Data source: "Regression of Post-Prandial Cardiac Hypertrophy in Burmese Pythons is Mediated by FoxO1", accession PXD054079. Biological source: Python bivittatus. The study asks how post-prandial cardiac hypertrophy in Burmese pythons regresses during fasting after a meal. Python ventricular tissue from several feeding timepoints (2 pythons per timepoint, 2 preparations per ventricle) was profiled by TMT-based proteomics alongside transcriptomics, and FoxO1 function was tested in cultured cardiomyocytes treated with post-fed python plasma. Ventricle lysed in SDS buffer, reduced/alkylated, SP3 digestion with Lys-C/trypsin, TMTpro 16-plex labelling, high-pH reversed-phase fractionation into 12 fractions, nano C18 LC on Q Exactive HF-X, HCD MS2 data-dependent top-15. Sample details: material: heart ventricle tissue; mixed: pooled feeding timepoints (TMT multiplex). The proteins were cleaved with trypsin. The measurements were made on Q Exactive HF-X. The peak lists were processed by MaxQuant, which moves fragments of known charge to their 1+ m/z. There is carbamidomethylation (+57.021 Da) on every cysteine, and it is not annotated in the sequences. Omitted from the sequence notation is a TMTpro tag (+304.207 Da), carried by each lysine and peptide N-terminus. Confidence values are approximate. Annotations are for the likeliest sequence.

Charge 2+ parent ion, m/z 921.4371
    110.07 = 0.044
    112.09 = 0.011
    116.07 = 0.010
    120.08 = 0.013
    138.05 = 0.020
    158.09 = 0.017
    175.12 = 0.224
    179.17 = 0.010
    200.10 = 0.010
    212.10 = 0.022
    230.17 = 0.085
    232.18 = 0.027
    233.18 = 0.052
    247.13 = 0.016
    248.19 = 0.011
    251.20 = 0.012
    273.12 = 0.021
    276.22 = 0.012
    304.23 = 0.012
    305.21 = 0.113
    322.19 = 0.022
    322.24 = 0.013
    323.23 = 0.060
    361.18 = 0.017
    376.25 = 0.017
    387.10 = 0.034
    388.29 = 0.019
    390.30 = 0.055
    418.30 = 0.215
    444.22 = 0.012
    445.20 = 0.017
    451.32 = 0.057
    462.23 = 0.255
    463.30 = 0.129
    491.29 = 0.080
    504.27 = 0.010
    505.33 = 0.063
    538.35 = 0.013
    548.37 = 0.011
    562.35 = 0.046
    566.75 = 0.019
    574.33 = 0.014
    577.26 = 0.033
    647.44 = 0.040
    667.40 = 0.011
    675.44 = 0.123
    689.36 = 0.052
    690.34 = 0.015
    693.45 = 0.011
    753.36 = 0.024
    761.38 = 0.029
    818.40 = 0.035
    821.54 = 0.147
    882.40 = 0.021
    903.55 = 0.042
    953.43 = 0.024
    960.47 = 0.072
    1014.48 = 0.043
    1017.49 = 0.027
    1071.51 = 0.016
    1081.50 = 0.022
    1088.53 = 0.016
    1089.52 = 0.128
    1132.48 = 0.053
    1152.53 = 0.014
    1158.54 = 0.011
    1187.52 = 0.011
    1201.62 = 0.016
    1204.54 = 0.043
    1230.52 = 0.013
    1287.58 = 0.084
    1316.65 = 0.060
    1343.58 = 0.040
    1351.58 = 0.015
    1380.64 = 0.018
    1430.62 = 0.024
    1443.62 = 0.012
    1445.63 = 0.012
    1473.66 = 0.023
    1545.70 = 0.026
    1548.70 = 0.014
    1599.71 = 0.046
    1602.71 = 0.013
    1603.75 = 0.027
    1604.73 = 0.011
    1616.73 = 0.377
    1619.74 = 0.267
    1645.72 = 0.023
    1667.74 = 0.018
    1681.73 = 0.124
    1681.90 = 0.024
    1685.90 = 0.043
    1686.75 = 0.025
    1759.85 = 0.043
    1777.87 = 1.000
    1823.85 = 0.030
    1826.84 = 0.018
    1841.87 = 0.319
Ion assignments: {"175.12": "y(1)", "361.18": "y(3)", "462.23": "y(4)", "577.26": "y(5)", "690.34": "y(6)", "761.38": "y(7)", "960.47": "y(9)", "1089.52": "y(10)", "1204.54": "y(11)", "1351.58": "y(12)", "491.29": "b(1)", "753.36": "b(3)", "882.40": "b(4)", "953.43": "b(5)", "1081.50": "b(6)", "1152.53": "b(7)", "1380.64": "b(9)", "1667.74": "b(12)", "158.09": "y(1)-NH3", "273.12": "y(2)-NH3", "444.22": "y(4)-H2O", "445.20": "y(4)-NH3", "1071.51": "y(10)-H2O", "1187.52": "y(11)-NH3", "1287.58": "y(12)-CH4SO", "574.33": "b(2)-CH4SO", "689.36": "b(3)-CH4SO", "818.40": "b(4)-CH4SO", "1017.49": "b(6)-CH4SO", "1088.53": "b(7)-CH4SO", "1201.62": "b(8)-CH4SO", "1316.65": "b(9)-CH4SO", "1603.75": "b(12)-CH4SO", "463.30": "a(1)", "1841.87": "precursor", "112.09": "immonium R-NH3", "305.21": "cleaved tag"}
Sequence: WM[Oxidation]DEAQALDTADR
Confidence: 99%
Mods: oxidation on M2 | Elemental formula: C71[13C]7H121N19[15N]2O28S | Monoisotopic mass: 1840.8586 Da | Error: +0.6 ppm | Matched intensity: 36% | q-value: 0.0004 | Source protein: N-alpha-acetyltransferase 15, NatA auxiliary subunit (NAA15, A0A9F2QY55) | Organism: Python bivittatus | Observed mass: 1840.860 Da